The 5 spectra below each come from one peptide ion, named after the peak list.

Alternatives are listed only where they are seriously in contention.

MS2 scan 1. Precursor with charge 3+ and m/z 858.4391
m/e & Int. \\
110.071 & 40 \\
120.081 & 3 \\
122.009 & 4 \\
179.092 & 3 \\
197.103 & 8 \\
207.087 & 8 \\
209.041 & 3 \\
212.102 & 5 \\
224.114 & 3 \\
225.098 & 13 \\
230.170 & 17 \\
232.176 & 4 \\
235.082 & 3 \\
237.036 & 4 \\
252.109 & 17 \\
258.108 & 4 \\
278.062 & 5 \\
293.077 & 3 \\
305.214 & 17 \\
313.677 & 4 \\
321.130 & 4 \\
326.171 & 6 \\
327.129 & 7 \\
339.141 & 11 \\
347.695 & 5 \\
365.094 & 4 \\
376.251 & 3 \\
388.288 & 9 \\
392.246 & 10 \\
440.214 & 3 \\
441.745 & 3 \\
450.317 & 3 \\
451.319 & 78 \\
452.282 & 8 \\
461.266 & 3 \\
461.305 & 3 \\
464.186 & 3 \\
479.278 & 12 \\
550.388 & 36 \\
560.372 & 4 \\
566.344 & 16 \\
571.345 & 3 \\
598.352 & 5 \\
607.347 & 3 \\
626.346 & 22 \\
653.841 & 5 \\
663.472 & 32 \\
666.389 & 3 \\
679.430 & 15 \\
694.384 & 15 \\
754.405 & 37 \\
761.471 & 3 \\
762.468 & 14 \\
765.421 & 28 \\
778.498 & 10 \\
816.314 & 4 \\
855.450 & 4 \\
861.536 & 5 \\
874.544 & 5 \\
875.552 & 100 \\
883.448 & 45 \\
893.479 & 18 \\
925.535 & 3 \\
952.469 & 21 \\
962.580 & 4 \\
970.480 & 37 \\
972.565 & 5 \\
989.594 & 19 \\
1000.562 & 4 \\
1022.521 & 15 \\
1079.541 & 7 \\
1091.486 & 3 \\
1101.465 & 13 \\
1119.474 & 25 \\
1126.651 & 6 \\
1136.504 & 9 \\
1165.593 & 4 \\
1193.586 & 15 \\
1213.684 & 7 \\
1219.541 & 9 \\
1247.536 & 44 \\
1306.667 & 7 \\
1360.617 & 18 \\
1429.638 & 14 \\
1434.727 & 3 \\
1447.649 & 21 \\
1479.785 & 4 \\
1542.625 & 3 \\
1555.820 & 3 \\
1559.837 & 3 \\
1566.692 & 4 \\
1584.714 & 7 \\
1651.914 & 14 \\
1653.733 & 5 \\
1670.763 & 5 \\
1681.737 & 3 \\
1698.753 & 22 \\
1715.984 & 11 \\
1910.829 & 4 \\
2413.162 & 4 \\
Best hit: [+304.2071]-SSFQESC[+45.9877]QISHNPDIVK[+304.2071] (highly likely)
Protein: Cobl-like 1 (Cobll1, B1AZ26)
Peaks accounted for: 110.07 = immonium H, 120.08 = immonium F, 197.10 = SH-CO internal, 207.09 = SH-H2O internal, 209.04 = SC[+45.9877]-CO internal, 212.10 = NP internal, 224.11 = HN-CO internal, 225.10 = SH internal, 237.04 = SC[+45.9877] internal, 252.11 = HN internal, 258.11 = QE internal, 278.06 = C[+45.9877]Q internal, 305.21 = cleaved tag, 321.13 = SHN-H2O internal, 326.17 = PDI internal, 327.13 = NPD internal, 339.14 = SHN internal, 365.09 = SC[+45.9877]Q internal, 392.25 = b1, 440.21 = NPDI internal, 451.32 = y1, 461.27 = b2-H2O, 464.19 = HNPD internal, 479.28 = b2, 550.39 = y2, 598.35 = a3, 607.35 = y8^2, 626.35 = b3, 663.47 = y3, 754.41 = b4, 761.47 = y4-NH3, 778.50 = y4, 855.45 = a5, 875.55 = y5, 883.45 = b5, 952.47 = b6-H2O, 970.48 = b6, 972.57 = y6-NH3, 989.59 = y6, 1091.49 = a7, 1101.47 = b7-H2O, 1119.47 = b7, 1126.65 = y7, 1213.68 = y8, 1219.54 = a8, 1247.54 = b8, 1360.62 = b9, 1429.64 = b10-H2O, 1447.65 = b10, 1566.69 = b11-H2O, 1584.71 = b11, 1670.76 = a12, 1681.74 = b12-NH3, 1698.75 = b12, 1910.83 = b14

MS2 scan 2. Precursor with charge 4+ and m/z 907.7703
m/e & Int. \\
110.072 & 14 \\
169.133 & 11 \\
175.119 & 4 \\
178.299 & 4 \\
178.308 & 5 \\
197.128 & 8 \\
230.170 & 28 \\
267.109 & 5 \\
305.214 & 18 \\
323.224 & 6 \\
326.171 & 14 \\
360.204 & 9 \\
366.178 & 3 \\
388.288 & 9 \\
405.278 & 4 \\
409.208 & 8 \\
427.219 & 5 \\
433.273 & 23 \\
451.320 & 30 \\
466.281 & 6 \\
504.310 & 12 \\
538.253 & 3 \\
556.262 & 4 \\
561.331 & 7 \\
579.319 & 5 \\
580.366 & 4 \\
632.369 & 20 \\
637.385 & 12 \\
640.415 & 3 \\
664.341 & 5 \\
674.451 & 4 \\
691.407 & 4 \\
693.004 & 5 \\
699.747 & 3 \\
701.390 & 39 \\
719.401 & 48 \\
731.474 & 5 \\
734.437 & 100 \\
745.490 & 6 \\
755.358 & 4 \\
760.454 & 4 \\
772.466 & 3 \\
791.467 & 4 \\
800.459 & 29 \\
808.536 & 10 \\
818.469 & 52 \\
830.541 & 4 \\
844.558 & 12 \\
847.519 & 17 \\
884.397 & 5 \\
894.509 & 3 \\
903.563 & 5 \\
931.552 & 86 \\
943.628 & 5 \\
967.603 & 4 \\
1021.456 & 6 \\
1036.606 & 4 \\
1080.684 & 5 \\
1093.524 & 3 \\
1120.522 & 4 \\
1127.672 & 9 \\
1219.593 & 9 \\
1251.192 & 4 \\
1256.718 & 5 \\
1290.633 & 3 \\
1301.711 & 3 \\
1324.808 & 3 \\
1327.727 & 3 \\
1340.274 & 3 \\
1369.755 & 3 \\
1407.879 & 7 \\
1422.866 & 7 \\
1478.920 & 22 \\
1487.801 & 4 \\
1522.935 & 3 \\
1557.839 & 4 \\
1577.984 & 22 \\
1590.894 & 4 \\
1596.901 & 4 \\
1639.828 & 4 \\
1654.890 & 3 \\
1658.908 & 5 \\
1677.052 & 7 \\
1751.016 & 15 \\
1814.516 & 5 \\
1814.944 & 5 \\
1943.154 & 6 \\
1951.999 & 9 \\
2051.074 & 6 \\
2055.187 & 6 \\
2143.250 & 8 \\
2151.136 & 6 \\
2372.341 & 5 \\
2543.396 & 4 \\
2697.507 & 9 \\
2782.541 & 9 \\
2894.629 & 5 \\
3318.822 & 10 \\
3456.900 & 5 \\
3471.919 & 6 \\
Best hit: [TMTpro]-QAGASVLPVETEAQEHVVAQK[TMTpro]LPGEK[TMTpro] (almost certain)
Bonds covered: 22 of 25 | Protein: Band 4.1-like protein 2 (Epb41l2, O70318)
Peaks accounted for: 110.07 = immonium H, 169.13 = PV-CO internal, 197.13 = PV internal, 267.11 = EH internal, 305.21 = cleaved tag, 326.17 = PVE internal, 366.18 = EHV internal, 405.28 = a1, 427.22 = PVET internal, 433.27 = b1, 451.32 = y1, 504.31 = b2, 556.26 = PVETE internal, 561.33 = b3, 580.37 = y2, 632.37 = b4, 637.39 = y3, 640.42 = y6^2, 674.45 = QK[TMTpro]L internal, 691.41 = a5, 701.39 = b5-H2O, 719.40 = b5, 731.47 = VAQK[TMTpro] internal, 734.44 = y4, 745.49 = AQK[TMTpro]L internal, 800.46 = b6-H2O, 818.47 = b6, 847.52 = y5, 903.56 = a7, 931.55 = b7, 1127.67 = b9, 1251.19 = y17^2, 1256.72 = b10, 1407.88 = y7, 1478.92 = y8, 1557.84 = b13, 1577.98 = y9, 1677.05 = y10, 1814.94 = b15, 1943.15 = y12, 1952.00 = b16, 2051.07 = b17, 2372.34 = y16, 2697.51 = y19, 2894.63 = b22

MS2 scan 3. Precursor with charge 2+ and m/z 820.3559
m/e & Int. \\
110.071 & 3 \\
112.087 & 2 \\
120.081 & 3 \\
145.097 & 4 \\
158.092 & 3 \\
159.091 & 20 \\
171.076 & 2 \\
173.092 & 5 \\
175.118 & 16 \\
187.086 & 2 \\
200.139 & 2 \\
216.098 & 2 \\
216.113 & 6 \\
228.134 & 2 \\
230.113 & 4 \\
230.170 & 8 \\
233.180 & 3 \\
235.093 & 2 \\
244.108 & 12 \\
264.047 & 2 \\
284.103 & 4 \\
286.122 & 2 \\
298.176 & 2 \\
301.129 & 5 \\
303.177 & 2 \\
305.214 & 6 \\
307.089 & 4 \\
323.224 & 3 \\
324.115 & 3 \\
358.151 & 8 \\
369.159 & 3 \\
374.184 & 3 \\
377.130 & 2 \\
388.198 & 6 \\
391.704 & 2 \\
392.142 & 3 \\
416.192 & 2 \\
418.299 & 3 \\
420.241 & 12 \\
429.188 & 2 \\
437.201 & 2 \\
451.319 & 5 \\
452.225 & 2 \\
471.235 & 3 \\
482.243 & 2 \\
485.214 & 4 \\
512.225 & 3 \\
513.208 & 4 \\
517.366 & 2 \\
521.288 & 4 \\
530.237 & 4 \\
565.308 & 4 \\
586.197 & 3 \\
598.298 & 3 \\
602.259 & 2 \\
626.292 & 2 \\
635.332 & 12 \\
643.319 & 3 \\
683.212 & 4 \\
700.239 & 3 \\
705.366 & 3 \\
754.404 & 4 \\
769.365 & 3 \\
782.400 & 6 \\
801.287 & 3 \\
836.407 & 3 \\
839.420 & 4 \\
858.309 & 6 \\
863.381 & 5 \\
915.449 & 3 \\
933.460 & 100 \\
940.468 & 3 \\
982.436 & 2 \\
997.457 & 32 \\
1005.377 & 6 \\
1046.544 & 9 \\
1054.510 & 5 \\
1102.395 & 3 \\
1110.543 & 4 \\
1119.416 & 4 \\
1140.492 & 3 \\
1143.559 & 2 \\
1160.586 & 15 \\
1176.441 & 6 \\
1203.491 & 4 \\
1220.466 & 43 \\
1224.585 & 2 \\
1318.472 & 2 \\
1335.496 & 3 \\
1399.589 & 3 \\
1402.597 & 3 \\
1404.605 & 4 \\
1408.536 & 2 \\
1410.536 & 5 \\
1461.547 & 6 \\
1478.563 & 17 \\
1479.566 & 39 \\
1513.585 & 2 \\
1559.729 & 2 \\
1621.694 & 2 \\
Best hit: [+304.2071]-DTNFGTNC[+45.9877]IC[+45.9877]R (highly likely)
Protein: Protein BUD31 homolog (Bud31, Q6PGH1)
Peaks accounted for: 112.09 = immonium R-NH3, 120.08 = immonium F, 158.09 = y1-NH3, 175.12 = y1, 305.21 = cleaved tag, 307.09 = y2-NH3, 324.12 = y2, 377.13 = NC[+45.9877]I internal, 392.14 = y6-H2O^2, 420.24 = b1, 437.20 = y3, 521.29 = b2, 586.20 = y4, 635.33 = b3, 683.21 = y5-NH3, 700.24 = y5, 754.40 = a4, 782.40 = b4, 801.29 = y6, 839.42 = b5, 858.31 = y7, 940.47 = b6, 1005.38 = y8, 1054.51 = b7, 1102.40 = y9-NH3, 1119.42 = y9, 1220.47 = y10

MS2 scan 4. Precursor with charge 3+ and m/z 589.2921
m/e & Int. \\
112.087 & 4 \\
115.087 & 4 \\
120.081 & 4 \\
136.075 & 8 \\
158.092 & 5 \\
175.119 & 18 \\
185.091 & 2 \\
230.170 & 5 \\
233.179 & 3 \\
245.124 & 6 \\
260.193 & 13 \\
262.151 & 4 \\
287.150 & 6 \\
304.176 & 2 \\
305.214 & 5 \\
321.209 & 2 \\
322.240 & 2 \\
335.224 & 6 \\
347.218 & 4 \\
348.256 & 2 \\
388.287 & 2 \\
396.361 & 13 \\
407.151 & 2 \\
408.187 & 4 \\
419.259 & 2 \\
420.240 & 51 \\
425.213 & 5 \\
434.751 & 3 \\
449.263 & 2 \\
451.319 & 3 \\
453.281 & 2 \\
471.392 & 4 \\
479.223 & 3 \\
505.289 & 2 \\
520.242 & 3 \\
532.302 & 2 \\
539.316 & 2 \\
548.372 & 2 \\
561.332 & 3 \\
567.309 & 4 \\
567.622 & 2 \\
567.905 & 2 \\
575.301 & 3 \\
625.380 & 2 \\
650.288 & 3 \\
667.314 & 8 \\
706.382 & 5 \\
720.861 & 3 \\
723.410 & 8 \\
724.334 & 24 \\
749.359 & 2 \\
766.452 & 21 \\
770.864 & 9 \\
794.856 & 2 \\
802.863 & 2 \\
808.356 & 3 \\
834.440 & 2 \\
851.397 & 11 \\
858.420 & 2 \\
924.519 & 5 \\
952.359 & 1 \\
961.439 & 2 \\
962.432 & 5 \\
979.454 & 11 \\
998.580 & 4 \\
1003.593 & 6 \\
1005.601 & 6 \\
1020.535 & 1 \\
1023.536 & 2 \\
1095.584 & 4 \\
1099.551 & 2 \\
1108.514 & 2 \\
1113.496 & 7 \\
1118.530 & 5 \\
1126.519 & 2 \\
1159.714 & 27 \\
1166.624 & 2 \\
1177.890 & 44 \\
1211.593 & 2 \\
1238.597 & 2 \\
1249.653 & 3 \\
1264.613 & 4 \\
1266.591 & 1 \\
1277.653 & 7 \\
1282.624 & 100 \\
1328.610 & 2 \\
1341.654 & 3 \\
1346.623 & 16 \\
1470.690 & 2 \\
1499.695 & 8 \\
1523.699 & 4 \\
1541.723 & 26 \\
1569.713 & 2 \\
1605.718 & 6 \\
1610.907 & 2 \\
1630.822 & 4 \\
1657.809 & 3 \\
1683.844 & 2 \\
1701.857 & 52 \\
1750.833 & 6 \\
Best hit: [TMTpro]-DFRQTM[Oxidation]NQYSR (almost certain)
Bonds covered: 7 of 10 | Protein: Amino acid transporter heavy chain SLC3A1 (Slc3a1, Q91WV7)
Peaks accounted for: 112.09 = immonium R-NH3, 120.08 = immonium F, 136.08 = immonium Y, 158.09 = y1-NH3, 175.12 = y1, 245.12 = y2-NH3, 262.15 = y2, 305.21 = cleaved tag, 408.19 = y3-NH3, 420.24 = b1, 425.21 = y3, 539.32 = a2, 567.31 = b2, 650.29 = y5-NH3, 667.31 = y5, 706.38 = b3-NH3, 723.41 = b3, 834.44 = b4-NH3, 851.40 = y7-CH4SO, 979.45 = y8-CH4SO, 1099.55 = b6, 1277.65 = b8-CH4SO, 1282.62 = y10-CH4SO, 1328.61 = y10-H2O, 1341.65 = b8, 1346.62 = y10

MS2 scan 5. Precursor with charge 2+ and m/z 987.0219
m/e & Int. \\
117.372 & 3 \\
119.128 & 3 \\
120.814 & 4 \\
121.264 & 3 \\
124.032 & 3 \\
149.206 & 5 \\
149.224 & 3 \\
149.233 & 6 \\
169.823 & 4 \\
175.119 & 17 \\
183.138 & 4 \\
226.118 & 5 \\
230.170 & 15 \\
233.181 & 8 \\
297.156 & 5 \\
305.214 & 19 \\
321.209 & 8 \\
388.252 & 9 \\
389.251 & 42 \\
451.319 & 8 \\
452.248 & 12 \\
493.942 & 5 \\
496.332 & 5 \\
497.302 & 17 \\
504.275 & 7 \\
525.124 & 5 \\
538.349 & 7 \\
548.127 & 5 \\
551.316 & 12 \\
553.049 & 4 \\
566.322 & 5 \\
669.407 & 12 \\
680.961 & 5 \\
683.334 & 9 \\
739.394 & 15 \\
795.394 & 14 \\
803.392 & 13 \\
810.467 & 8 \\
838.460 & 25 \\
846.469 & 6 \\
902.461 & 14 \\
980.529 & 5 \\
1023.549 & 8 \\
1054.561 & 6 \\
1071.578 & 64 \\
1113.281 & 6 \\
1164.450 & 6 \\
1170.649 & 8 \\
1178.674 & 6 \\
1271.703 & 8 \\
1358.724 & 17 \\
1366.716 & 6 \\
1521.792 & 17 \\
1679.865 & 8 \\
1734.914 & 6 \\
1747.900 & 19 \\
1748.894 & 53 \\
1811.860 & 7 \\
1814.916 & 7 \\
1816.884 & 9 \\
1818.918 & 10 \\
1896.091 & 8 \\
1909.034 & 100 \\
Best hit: [TMTpro]-M[Oxidation]YSTVPQASALDLTR (almost certain)
Bonds covered: 9 of 14 | Protein: Importin-13 (Ipo13, Q8K0C1)
Peaks accounted for: 175.12 = y1, 297.16 = PQA internal, 305.21 = cleaved tag, 389.25 = y3, 452.25 = b1, 504.28 = y4, 551.32 = b2-CH4SO, 739.39 = b4-CH4SO, 803.39 = b4, 838.46 = b5-CH4SO, 846.47 = y8, 902.46 = b5, 1054.56 = y10-NH3, 1071.58 = y10, 1170.65 = y11, 1271.70 = y12, 1358.72 = y13, 1521.79 = y14, 1679.87 = b13-H2O, 1734.91 = b14-CH4SO

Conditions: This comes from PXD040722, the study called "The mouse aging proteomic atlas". organism=Mus musculus. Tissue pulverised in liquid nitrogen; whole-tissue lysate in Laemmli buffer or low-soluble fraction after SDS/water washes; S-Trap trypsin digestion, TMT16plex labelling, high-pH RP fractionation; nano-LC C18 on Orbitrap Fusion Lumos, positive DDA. The enzyme used for digestion was trypsin. Instrument used: Orbitrap Fusion Lumos.